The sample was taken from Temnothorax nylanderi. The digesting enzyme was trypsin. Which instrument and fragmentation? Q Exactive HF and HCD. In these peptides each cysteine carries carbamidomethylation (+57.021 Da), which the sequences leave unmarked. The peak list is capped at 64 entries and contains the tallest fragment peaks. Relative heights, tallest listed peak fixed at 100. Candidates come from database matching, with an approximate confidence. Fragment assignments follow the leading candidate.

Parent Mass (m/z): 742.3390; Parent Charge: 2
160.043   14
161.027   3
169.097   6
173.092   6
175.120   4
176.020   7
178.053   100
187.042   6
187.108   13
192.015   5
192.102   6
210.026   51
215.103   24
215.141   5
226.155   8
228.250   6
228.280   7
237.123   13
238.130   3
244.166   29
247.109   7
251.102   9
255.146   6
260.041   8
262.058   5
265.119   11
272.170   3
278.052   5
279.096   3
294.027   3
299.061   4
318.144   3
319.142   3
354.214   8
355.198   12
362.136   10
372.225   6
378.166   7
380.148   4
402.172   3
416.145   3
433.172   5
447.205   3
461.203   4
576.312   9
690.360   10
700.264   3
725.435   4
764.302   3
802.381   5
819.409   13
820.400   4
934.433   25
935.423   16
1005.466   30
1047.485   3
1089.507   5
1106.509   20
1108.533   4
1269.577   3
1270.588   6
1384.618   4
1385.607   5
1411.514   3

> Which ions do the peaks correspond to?
a2 at 187.11, b2 at 215.10, y2-H2O at 226.16, y2 at 244.17, NGF internal at 319.14, y3-H2O at 354.21, y3-NH3 at 355.20, DYT-H2O internal at 362.14, y3 at 372.23, b3 at 378.17, DYT internal at 380.15, DENG internal at 416.15, b4-H2O at 461.20, y5 at 576.31, y6 at 690.36, y7-NH3 at 802.38, y7 at 819.41, y8 at 934.43, y9 at 1005.47, y10 at 1106.51, y11 at 1269.58, y12 at 1384.62

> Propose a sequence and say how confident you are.
VDYTADENGFQPK
Conf.: 0.99
Alternatives: none found